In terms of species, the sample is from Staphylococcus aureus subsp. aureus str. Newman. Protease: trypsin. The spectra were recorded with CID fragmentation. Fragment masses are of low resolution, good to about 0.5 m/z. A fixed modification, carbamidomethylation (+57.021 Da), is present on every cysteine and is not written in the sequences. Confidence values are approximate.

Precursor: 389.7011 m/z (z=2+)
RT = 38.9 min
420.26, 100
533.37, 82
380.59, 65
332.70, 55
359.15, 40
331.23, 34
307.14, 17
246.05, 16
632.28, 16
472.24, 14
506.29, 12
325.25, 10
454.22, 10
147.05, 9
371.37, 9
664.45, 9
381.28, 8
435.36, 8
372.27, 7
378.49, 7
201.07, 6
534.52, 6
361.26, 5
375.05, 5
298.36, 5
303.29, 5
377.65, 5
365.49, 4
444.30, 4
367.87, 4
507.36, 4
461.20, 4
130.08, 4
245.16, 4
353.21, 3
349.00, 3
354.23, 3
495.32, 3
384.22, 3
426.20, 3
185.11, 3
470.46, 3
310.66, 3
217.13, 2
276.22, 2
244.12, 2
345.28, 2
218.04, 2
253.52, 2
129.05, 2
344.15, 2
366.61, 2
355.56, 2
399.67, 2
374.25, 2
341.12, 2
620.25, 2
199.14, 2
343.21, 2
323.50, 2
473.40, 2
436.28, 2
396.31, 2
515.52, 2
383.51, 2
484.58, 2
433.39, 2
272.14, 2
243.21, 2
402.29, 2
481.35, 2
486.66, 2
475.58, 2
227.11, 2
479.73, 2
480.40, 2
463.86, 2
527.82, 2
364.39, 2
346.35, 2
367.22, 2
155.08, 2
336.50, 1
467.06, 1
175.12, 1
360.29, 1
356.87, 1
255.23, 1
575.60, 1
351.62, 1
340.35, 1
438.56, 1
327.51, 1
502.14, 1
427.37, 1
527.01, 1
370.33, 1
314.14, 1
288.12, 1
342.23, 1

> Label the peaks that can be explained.
  147.05 y1 +K
  307.14 y2 +C
  420.26 y3 +L
  533.37 y4 +I
  664.45 y5 +M
  332.70 y5 2+
  246.05 b3 +GGM
  359.15 b4 +I
  472.24 b5 +L
  632.28 b6 +C
  129.05 y1-H2O
  130.08 y1-NH3
  341.12 b4-H2O
  454.22 b5-H2O
  444.30 a5
  380.59 prec-H2O 2+
  360.29 b4 isotope
  473.40 b5 isotope
  534.52 y4 isotope

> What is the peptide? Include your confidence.
GGMILCK (prob. 0.99)

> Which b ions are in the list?
b3, b4, b5 and b6.

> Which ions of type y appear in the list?
y1, y2, y3, y4 and y5.

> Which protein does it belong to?
Serine hydroxymethyltransferase (glyA, A6QIV7), residues 233 to 239.

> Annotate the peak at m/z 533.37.
m/z 533.37 corresponds to y4, i.e. the last 4 residues (ILCK), charge 1+.